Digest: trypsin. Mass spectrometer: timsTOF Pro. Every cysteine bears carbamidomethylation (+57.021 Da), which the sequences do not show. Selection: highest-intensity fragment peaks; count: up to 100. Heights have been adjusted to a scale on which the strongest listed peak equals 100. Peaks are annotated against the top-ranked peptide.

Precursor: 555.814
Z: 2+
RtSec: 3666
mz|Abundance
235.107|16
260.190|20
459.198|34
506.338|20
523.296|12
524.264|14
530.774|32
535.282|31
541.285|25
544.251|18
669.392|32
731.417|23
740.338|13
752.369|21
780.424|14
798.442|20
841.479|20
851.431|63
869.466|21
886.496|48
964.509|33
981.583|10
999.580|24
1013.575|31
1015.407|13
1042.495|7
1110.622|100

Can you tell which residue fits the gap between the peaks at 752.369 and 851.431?
The distance between the peaks is 99.062, which fits the residue mass of valine (V), 99.068.

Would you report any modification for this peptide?
No, there is none to report.

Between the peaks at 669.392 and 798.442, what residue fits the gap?
The peaks are 129.050 apart, matching glutamate (E) with residue mass 129.043.

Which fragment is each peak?
506.338  y4
669.392  y5
798.442  y6
1013.575  y8
752.369  b6
851.431  b7
964.509  b8
780.424  y6-H2O
1110.622  p
523.296  int YFVL

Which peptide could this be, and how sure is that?
PSKEYFVLK
Est. probability: 0.99

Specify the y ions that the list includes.
y4, y5, y6 and y8.